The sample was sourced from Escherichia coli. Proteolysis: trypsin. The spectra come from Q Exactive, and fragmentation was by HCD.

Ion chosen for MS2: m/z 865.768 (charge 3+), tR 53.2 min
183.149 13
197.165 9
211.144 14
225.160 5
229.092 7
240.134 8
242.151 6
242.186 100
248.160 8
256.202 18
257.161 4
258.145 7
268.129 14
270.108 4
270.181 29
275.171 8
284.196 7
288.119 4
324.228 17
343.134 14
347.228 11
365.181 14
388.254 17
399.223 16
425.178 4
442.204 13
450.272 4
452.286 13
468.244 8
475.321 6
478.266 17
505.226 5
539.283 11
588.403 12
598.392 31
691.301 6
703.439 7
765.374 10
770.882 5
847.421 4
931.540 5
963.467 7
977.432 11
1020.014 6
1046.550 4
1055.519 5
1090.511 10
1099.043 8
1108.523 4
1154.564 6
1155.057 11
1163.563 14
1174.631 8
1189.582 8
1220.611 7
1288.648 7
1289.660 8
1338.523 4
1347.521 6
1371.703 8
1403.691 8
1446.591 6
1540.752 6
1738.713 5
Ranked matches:
#1 (cam)-VLESAIANAEHNDGADIDDLKVTK - leaning
Measured neutral mass: 2594.282 Da
Marked peaks:
183.149 13 ?
197.165 9 ?
211.144 14 ?
225.160 5 ?
229.092 7 ?
240.134 8 ?
242.151 6 ?
242.186 100 a2
248.160 8 y2
256.202 18 ?
257.161 4 ?
258.145 7 ?
268.129 14 ?
270.108 4 internal ESA-H2O
270.181 29 b2
275.171 8 ?
284.196 7 ?
288.119 4 internal ESA
324.228 17 ?
343.134 14 ?
347.228 11 y3
365.181 14 ?
388.254 17 ?
399.223 16 b3
425.178 4 ?
442.204 13 ?
450.272 4 ?
452.286 13 ?
468.244 8 b4-H2O
475.321 6 y4
478.266 17 ?
505.226 5 ?
539.283 11 b5-H2O
588.403 12 y5
598.392 31 ?
691.301 6 ?
703.439 7 y6
765.374 10 ?
770.882 5 y14(2+)
847.421 4 ?
931.540 5 y8
963.467 7 y18(2+)
977.432 11 ?
1020.014 6 y19(2+)
1046.550 4 ?
1055.519 5 b10
1090.511 10 y21-NH3(2+)
1099.043 8 y21(2+)
1108.523 4 ?
1154.564 6 y22-H2O(2+)
1155.057 11 y22-NH3(2+)
1163.563 14 y22(2+)
1174.631 8 y11
1189.582 8 ?
1220.611 7 ?
1288.648 7 b12-H2O
1289.660 8 y12
1338.523 4 ?
1347.521 6 ?
1371.703 8 ?
1403.691 8 y13
1446.591 6 ?
1540.752 6 y14
1738.713 5 ?